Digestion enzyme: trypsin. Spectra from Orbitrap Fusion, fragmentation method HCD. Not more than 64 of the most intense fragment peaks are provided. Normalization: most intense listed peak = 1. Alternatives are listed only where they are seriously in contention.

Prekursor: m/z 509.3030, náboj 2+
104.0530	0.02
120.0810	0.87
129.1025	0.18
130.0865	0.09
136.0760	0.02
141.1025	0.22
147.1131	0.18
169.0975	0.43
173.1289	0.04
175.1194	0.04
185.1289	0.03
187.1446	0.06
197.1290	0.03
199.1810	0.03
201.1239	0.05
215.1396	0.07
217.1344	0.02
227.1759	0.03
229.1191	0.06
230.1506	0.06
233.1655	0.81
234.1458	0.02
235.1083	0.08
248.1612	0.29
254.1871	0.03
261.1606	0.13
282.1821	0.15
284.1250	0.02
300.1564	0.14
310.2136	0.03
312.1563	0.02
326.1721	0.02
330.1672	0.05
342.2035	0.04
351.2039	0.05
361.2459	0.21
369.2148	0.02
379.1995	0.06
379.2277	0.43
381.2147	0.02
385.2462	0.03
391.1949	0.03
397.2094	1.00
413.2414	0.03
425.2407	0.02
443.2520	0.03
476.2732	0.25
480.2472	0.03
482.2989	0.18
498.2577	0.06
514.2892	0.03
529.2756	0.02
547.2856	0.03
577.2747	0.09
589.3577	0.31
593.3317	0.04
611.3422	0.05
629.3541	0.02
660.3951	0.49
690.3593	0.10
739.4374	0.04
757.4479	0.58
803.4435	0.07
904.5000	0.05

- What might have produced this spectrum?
  IFPAIDITK
Confidence: firm

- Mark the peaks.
  120.0810 (immonium F) | 129.1025 (y1-H2O) | 130.0865 (y1-NH3) | 141.1025 (PA-CO internal) | 147.1131 (y1) | 169.0975 (PA internal) | 185.1289 (AI internal) | 187.1446 (IT-CO internal) | 197.1290 (IT-H2O internal) | 201.1239 (ID-CO internal) | 215.1396 (IT internal) | 229.1191 (ID internal) | 230.1506 (y2-H2O) | 233.1655 (a2) | 248.1612 (y2) | 261.1606 (b2) | 282.1821 (PAI internal) | 300.1564 (AID internal) | 312.1563 (DIT-H2O internal) | 330.1672 (DIT internal) | 342.2035 (IDI internal) | 361.2459 (y3) | 379.2277 (y7 2+) | 397.2094 (PAID internal) | 413.2414 (AIDI internal) | 443.2520 (IDIT internal) | 476.2732 (y4) | 589.3577 (y5) | 611.3422 (PAIDIT internal) | 660.3951 (y6) | 739.4374 (y7-H2O) | 757.4479 (y7)

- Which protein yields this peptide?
  Transcription termination factor Rho (rho, Q8RG42), residues 344 to 352.

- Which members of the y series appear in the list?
  y1, y2, y3, y4, y5, y6 and y7.

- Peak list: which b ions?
  b2.

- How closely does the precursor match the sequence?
  Compared with the calculated m/z (509.3026), the error amounts to +0.8 ppm.